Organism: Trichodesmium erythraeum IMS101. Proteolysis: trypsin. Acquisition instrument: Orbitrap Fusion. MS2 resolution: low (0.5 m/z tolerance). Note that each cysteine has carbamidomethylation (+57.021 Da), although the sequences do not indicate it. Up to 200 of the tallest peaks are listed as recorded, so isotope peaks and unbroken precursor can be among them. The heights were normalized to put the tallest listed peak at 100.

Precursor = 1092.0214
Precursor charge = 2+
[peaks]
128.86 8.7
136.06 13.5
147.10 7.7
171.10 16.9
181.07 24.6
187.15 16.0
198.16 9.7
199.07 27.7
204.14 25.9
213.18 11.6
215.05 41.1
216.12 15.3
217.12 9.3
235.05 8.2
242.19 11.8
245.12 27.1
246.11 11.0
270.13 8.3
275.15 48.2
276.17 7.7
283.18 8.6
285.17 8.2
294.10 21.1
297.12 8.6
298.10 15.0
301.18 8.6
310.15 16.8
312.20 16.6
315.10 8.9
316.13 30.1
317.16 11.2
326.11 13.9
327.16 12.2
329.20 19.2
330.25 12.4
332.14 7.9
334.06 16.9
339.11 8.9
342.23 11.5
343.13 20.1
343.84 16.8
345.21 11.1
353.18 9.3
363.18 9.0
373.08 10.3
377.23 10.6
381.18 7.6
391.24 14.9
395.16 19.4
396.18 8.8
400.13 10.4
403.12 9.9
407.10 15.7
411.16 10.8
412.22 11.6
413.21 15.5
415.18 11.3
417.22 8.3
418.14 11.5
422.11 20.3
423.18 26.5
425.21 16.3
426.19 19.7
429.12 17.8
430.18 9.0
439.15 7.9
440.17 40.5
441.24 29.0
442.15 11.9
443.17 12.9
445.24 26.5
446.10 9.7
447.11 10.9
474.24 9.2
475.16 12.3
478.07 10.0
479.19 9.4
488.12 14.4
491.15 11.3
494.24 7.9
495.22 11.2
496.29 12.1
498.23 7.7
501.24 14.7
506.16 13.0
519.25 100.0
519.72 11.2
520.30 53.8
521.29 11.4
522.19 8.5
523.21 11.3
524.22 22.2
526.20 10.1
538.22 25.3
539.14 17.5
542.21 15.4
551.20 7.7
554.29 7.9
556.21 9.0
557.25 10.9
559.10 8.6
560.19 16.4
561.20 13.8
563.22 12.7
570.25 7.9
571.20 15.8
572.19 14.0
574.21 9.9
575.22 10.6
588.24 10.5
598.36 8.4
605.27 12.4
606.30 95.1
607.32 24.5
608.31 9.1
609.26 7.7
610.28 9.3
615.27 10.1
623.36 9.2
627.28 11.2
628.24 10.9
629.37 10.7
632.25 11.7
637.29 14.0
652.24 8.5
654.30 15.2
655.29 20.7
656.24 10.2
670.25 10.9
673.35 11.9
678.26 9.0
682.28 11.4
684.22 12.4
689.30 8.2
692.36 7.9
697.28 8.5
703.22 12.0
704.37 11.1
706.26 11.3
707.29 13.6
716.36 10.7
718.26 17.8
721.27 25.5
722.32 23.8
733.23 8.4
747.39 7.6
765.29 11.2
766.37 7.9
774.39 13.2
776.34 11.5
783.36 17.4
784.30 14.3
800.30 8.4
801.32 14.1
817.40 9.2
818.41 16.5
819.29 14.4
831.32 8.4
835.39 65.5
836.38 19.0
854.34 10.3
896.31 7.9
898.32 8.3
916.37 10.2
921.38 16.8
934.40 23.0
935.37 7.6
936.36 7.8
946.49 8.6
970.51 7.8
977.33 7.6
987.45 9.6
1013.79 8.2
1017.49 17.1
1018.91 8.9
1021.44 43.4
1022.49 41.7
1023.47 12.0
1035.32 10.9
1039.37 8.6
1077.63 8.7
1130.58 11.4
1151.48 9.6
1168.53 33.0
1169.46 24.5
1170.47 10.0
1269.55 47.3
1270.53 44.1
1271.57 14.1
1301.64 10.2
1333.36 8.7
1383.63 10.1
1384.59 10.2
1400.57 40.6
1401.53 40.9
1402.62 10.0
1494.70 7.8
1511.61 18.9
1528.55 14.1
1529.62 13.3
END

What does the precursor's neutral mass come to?
Mass (neutral) 2182.028 Da, computed as (m/z − 1.00728) × 2.

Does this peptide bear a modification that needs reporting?
No reportable modification.

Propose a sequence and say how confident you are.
{"VDEPTLQMTFSVNDSPFAGK": "99%"}

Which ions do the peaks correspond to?
y(1) (147.10), y(2) (204.14), y(3) (275.15), y(4) (422.11), y(5) (519.25), y(6) (606.30), y(7) (721.27), y(8) (835.39), y(9) (934.40), y(10) (1021.44), y(11) (1168.53), y(12) (1269.55), y(13) (1400.57), b(2) (215.05), b(5) (542.21), b(6) (655.29), b(7) (783.36), y(5)-H2O (501.24), y(6)-H2O (588.24), y(9)-H2O (916.37), y(13)-NH3 (1383.63), b(3)-H2O (326.11), b(4)-H2O (423.18), b(5)-H2O (524.22), b(6)-H2O (637.29), b(8)-H2O (896.31), a(3) (316.13), a(4) (413.21), a(6) (627.28), a(9) (987.45), a(2) or y(2)-NH3 (187.15), y(6) 13C (607.32), b(6) 13C (656.24), y(8) 13C (836.38), y(9) 13C (935.37), y(11) 13C (1169.46), y(12) 13C (1270.53), y(13)-NH3 13C (1384.59), y(13) 13C (1401.53)

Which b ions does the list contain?
b2, b5, b6 and b7.

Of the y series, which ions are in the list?
y1, y2, y3, y4, y5, y6, y7, y8, y9, y10, y11, y12 and y13.